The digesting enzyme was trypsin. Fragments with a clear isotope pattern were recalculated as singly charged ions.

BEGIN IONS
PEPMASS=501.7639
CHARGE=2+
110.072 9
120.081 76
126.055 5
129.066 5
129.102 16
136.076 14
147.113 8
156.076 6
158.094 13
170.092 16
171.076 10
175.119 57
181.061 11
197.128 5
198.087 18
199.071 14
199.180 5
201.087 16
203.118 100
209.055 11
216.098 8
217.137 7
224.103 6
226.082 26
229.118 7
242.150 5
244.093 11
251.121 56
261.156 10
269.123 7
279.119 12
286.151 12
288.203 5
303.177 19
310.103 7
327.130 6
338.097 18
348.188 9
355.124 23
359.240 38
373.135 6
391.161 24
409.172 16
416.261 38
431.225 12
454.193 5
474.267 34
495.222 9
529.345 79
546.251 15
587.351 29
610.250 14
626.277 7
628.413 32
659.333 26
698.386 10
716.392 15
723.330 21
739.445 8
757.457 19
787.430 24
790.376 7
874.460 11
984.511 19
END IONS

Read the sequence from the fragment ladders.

The neutral mass is 1001.513 Da for the 2+ precursor at m/z 501.7639.

With water plus a proton (19.018) as the starting point, the y ladder from the C-terminus reads:
y1 175.119: +156.101 = R
y2 288.203: +113.084 = L/I
y3 359.240: +71.037 = A
y4 474.267: +115.027 = D
y5 587.351: +113.084 = L/I
y6 716.392: +129.041 = E
y7 787.430: +71.038 = A
y8 874.460: +87.030 = S
From the last y ion up to MH+: 128.06 = Q

For the matched peptide, QSAEIDALR, the calculated mass is 1001.514 Da. The steps do not tell L from I, so the letters chosen there are not shown by the ladders.

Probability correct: 99%
Annotated peaks: 175.12 (y1), 359.24 (y3), 474.27 (y4), 587.35 (y5), 787.43 (y7), 198.09 (b2-H2O), 716.39 (y6), 199.07 (b2-NH3), 158.09 (y1-NH3), 874.46 (y8), 698.39 (y6-H2O), 216.10 (b2), 269.12 (b3-H2O), 626.28 (b6-H2O), 288.20 (y2)